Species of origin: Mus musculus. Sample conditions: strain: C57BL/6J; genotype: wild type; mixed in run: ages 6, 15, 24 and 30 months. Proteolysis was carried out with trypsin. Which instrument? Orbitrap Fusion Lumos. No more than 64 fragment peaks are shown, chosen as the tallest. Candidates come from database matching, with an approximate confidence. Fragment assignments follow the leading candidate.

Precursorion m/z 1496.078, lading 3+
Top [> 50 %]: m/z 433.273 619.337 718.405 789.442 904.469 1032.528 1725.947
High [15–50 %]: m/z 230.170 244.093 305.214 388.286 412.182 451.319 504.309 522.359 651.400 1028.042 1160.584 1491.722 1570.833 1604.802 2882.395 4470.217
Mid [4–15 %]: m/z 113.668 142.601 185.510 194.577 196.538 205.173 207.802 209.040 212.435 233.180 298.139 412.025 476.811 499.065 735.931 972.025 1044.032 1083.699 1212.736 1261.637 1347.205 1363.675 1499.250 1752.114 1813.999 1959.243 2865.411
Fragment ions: b3 = 619.337, b6 = 904.469, y10 = 1725.947, b5 = 789.442, b4 = 718.405, b7 = 1032.528, b1 = 433.273, b8 = 1160.584, b12 = 1604.802, y1 = 451.319, b2 = 504.309, y2 = 522.359, b11 = 1491.722, y21 = 2882.395, y3 = 651.400, cleaved tag = 305.214, internal-DQ = 244.093, internal-PAEN = 412.182, y13^2 = 1028.042, y5 = 1212.736, internal-PAE = 298.139, b9 = 1261.637, y4 = 1083.699
Peptide matches:
- [+304.2071]-QADVADQQTTELPAENGETENQSPASEEEK[+304.2071]EAK[+304.2071] | 0.99
Modifications: a TMTpro tag on the N-terminus, a TMTpro tag on K30 and a TMTpro tag on K33
Intensity explained: 73%
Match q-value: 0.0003